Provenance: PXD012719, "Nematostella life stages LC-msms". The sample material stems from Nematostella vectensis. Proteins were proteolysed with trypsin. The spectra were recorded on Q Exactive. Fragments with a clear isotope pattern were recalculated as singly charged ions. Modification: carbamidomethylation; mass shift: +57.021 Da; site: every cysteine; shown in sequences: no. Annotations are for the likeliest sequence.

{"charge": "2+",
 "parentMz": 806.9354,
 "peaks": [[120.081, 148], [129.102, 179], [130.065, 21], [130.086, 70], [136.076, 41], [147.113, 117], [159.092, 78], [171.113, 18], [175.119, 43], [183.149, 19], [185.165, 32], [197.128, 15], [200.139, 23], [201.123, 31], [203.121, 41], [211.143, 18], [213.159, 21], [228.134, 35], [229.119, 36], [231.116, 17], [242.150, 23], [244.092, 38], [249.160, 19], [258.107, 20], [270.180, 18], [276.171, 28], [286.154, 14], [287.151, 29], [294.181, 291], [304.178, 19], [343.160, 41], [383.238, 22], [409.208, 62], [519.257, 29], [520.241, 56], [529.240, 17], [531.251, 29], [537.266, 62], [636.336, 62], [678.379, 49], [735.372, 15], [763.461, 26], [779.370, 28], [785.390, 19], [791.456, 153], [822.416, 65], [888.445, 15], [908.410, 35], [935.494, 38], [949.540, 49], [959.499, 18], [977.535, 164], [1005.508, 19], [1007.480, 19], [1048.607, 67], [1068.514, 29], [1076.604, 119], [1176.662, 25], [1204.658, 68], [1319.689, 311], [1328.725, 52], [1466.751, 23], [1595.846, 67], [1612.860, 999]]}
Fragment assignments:
y1: 147.11
y2: 294.18
y3: 409.21
y4: 537.27
y5: 636.34
y6: 822.42
y7: 935.49
b2: 304.18
b5: 678.38
b6: 791.46
b7: 977.54
b8: 1076.60
b9: 1204.66
b10: 1319.69
b11: 1466.75
y1-H2O: 129.10
y1-NH3: 130.09
y2-H2O: 276.17
y4-H2O: 519.26
y4-NH3: 520.24
b2-NH3: 287.15
a6: 763.46
a7: 949.54
a8: 1048.61
a9: 1176.66
parent: 1612.86
internal VQ-CO: 200.14
internal VQ: 228.13
internal QD: 244.09
internal WV: 286.15
internal VQD: 343.16
internal WVQD: 529.24
imm(F): 120.08
imm(W): 159.09
Top candidate: FRNFLLWVQDFK (prob. 99%)
Elemental formula: C80H113N19O17
Precursor error: +0.0 ppm
Bonds covered: 8 of 11
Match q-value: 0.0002
Precursor neutral mass: 1611.856 Da
Order not fixed by the main ion series: F1-R2, N3-L5